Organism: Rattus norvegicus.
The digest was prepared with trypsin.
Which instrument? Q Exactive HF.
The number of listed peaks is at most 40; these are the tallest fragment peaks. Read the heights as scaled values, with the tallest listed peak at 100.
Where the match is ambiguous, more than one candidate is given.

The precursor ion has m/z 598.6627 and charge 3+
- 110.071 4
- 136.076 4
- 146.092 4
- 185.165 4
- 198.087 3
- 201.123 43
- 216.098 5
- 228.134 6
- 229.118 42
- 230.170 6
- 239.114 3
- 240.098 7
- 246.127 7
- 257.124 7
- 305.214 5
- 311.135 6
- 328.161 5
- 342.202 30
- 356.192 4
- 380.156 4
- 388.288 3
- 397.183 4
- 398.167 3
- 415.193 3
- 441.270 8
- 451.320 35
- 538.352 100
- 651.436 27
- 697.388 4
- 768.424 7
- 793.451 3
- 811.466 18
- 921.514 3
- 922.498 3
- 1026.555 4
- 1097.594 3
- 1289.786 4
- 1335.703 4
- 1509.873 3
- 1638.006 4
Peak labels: y1 451.320, y2 538.352, y3 651.436, y4 811.466, y6 1026.555, y7 1097.594, b2 229.118, b3 342.202, b4 441.270, b6 697.388, b7 768.424, y4-H2O 793.451, y5-H2O 921.514, y5-NH3 922.498, y9-H2O 1335.703, a2 201.123, SQ-H2O internal 198.087, SQ internal 216.098, VQ internal 228.134, QQ internal 257.124, QQA internal 328.161, VQQ internal 356.192, QQAS internal 415.193, intact tag 305.214
Top hit: DLLVQQASQC[Carbamidomethyl]LSK[TMTpro] [0.99]
Monoisotopic mass: 1792.9678 Da
Error: -0.8 ppm
Matched intensity: 84%
Bond coverage: 9 of 12
Taxon: Rattus norvegicus